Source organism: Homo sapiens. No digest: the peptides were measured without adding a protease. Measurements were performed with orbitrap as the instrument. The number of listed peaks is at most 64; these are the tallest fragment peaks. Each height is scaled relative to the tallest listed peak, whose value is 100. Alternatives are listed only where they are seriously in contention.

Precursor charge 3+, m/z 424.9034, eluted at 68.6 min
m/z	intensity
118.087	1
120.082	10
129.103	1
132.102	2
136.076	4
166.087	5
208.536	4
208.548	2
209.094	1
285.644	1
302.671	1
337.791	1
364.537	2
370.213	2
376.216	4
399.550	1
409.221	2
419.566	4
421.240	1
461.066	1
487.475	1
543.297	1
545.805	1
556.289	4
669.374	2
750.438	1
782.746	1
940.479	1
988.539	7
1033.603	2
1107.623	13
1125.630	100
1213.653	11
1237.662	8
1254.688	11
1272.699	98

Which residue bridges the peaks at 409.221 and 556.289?
The separation is 147.068, consistent with phenylalanine (F) at residue mass 147.068.

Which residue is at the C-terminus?
Phenylalanine, i.e. F.

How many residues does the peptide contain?
Number of residues: 9.

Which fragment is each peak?
- 120.082: immonium F
- 136.076: immonium Y
- 166.087: y1
- 302.671: b4++
- 409.221: y3
- 545.805: b8-NH3++
- 556.289: y4
- 669.374: y5
- 988.539: y7
- 1107.623: b8
- 1272.699: precursor

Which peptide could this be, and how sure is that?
{"QRYRLFSRF": "99%"}

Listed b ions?
b4 and b8.

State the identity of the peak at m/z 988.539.
What appears at m/z 988.539 is y7, namely the last 7 residues (YRLFSRF), charge 1+.